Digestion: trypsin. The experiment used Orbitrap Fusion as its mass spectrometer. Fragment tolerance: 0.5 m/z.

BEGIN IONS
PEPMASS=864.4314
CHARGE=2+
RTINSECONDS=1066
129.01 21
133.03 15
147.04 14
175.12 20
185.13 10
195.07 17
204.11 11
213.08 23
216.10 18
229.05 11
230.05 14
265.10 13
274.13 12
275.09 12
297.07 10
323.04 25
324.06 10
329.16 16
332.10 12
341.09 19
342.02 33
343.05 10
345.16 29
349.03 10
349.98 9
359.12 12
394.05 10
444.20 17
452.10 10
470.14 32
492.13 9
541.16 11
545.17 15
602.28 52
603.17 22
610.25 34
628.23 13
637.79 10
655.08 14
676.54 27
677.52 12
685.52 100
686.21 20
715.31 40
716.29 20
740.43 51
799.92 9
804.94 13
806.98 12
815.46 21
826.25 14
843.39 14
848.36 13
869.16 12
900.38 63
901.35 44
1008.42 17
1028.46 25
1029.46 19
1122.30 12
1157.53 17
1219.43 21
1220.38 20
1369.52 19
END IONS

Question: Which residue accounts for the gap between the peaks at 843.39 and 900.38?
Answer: The residue matching the gap of 56.99 is glycine (G), residue mass 57.02.

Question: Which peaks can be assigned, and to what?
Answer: 175.12 [y1] | 274.13 [y2] | 341.09 [b3-H2O] | 342.02 [b3-NH3] | 345.16 [y3] | 359.12 [b3] | 444.20 [y4] | 545.17 [y5] | 602.28 [y6] | 603.17 [y6+i] | 685.52 [y13(2+)] | 715.31 [y7] | 716.29 [y7+i] | 740.43 [y14-H2O(2+)] | 799.92 [y15(2+)] | 843.39 [y8] | 900.38 [y9] | 901.35 [y9+i] | 1028.46 [y10] | 1029.46 [y10+i] | 1157.53 [y11] | 1369.52 [y13]

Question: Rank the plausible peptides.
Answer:
* ETQPDEQGQLGTVAVR (prob. 99%)

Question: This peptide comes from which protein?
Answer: GH09281p (gNacalpha, Q9VPV7, Drosophila melanogaster), residues 166 to 181; number of other genes with the same peptide: 1.

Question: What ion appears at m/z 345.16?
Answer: The m/z 345.16 peak is y3, meaning the last 3 residues (AVR), charge 1+.